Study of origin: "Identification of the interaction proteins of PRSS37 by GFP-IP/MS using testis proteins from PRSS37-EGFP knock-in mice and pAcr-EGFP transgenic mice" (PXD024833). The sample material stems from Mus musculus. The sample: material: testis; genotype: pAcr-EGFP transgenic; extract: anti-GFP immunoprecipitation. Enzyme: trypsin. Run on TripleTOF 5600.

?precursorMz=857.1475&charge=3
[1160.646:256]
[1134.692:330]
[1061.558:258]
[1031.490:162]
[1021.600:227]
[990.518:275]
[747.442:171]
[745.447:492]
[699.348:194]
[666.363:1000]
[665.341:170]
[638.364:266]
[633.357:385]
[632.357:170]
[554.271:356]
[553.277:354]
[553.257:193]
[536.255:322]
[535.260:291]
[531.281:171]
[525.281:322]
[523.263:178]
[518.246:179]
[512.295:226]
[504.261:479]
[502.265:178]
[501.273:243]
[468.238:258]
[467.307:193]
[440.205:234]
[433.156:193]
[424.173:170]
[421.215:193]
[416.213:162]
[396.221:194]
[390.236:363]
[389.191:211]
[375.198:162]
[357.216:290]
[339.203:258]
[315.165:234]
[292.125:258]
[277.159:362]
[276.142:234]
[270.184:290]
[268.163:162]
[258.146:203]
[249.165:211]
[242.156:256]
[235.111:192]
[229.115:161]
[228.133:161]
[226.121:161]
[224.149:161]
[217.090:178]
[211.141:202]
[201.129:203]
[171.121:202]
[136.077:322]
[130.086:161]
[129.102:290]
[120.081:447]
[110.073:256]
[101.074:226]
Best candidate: NSLTHIPGIGAVFQIYIIKDLEK
Confidence: confident, 99%
Modifications: none | Monoisotopic mass: 2568.4316 Da | Mass error: -4.2 ppm | Intensity explained: 48% | Bond coverage: 12 of 22 | Source protein: Citron Rho-interacting kinase (Cit, P49025) | Position in protein: 1647-1669 | Protein's organism: Mus musculus | Measured neutral mass: 2568.421 Da
Ions assigned:
b6: 666.363
y6: 745.447
y4: 504.261
imm(F): 120.081
IYI internal: 390.236
b5: 553.277
y9: 1134.692
imm(Y): 136.077
b5-NH3: 536.255
b5-H2O: 535.260
y1-H2O: 129.102
b10: 990.518
a6: 638.364
b11: 1061.558
imm(H): 110.073
b12: 1160.646
b3: 315.165
y8: 1021.600
y2-H2O: 258.146
PGIGA internal: 396.221
b11 2+: 531.281
y5: 632.357
IPG internal: 268.163
b4: 416.213
y1-NH3: 130.086
GIG internal: 228.133